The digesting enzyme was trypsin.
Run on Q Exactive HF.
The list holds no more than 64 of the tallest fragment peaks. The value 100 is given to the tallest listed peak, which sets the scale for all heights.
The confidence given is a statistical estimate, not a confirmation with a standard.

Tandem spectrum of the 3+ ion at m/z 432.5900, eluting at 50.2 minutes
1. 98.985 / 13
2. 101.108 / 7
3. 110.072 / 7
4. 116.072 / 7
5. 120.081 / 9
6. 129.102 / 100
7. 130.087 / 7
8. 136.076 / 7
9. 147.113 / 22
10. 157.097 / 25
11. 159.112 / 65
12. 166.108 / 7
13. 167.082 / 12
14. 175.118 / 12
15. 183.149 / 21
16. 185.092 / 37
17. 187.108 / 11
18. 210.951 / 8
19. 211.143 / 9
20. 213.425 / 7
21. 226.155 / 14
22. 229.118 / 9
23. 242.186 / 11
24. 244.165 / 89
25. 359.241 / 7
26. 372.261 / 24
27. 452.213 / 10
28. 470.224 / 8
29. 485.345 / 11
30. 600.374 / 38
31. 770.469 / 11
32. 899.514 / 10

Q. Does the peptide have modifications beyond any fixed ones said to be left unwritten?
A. No modification to report.

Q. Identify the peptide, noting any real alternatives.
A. LPSVEGLDLKPK
Conf.: 0.99

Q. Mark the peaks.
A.
K immonium: 101.108
y1-H2O: 129.102
y1-NH3: 130.087
y1: 147.113
a2: 183.149
b2: 211.143
y2-H2O: 226.155
y2: 244.165
y3: 372.261
internal PSVEG: 470.224
y4: 485.345
y5: 600.374
y7: 770.469
y8: 899.514

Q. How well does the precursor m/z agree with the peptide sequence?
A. With a calculated m/z of 432.5905, the error comes to -1.1 ppm.